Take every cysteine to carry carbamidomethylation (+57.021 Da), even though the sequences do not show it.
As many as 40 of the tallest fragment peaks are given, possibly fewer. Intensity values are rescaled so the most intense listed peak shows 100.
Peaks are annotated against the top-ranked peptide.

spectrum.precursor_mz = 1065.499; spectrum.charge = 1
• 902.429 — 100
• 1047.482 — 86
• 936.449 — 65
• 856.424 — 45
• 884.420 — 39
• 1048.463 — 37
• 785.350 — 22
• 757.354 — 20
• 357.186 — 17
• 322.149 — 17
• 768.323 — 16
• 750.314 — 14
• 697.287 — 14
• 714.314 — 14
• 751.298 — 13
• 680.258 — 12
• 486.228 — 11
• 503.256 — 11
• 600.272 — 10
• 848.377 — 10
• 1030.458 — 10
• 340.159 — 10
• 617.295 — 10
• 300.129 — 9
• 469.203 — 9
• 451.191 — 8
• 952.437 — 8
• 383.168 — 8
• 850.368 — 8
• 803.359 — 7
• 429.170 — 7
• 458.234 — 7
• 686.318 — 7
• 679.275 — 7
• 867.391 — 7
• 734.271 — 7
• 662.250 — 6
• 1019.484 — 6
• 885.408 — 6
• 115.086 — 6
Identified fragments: y8 at 936.449 | b3 at 357.186 | b4 at 486.228 | b5 at 600.272 | b6 at 714.314 | b7 at 785.350 | b8 at 884.420 | b4-NH3 at 469.203 | b6-NH3 at 697.287 | b7-NH3 at 768.323 | b8-NH3 at 867.391 | a4 at 458.234 | a6 at 686.318 | a7 at 757.354 | a8 at 856.424 | precursor-H2O at 1047.482 | precursor-NH3 at 1048.463 | int. NNA at 300.129 | int. ENNA at 429.170
Peptide call: EARENNAVY
Confidence: 0.99
Also possible: nothing close
PTMs: none; Calculated monoisotopic mass: 1064.4887 Da; Share of listed intensity explained: 61%; Backbone bonds with an ion: 7 of 8; From protein: Adapter SH3BGRL (SH3BGRL, O75368); Protein positions: 84-92; Measured neutral mass: 1064.492 Da; Residues the ladder does not order: A2-R3

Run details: Recorded for this sample: organism: Homo sapiens infected with Mycobacterium bovis BCG; strain: THP-1; material: macrophage-like cells (PMA-differentiated); treatment: infection with BCG-GFP; extract: HLA class I-bound peptides (W6/32 immunoprecipitation); fraction: pooled odd HPLC fractions. The analysis was done without digesting the sample with a protease. MS instrument: Orbitrap Fusion Lumos.